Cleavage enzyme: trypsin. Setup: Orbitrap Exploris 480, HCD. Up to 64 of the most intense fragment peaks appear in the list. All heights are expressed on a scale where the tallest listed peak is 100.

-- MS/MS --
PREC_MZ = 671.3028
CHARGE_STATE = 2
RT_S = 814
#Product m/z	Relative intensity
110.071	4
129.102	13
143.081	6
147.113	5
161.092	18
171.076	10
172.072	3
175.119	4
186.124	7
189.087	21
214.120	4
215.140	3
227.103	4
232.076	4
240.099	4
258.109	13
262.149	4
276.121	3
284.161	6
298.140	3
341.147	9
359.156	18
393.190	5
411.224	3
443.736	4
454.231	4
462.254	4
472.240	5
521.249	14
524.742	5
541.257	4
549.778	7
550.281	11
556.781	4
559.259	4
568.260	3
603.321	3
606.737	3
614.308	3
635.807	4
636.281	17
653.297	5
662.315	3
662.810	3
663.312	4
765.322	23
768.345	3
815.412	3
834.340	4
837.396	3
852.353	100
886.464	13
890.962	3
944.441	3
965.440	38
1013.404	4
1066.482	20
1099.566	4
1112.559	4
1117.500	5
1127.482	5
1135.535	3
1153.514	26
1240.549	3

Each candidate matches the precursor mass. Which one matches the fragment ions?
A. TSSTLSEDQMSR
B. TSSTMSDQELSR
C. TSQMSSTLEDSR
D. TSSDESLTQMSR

A, namely TSSTLSEDQMSR. Matching b and y ions: 13 for A, 8 for B, 6 for C and 9 for D.

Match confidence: very high, 99%
Matched peaks: {"a2": 161.092, "b2-18": 171.076, "y1": 175.119, "b2": 189.087, "internal TL": 215.140, "b3-18": 258.109, "y2": 262.149, "b3": 276.121, "b4-18": 359.156, "y3": 393.190, "b5-18": 472.240, "y4": 521.249, "y9-18^2": 524.742, "y10-18^2": 568.260, "y5": 636.281, "y6": 765.322, "y7-18": 834.340, "y7": 852.353, "y8": 965.440, "y9": 1066.482, "y10": 1153.514, "y11": 1240.549}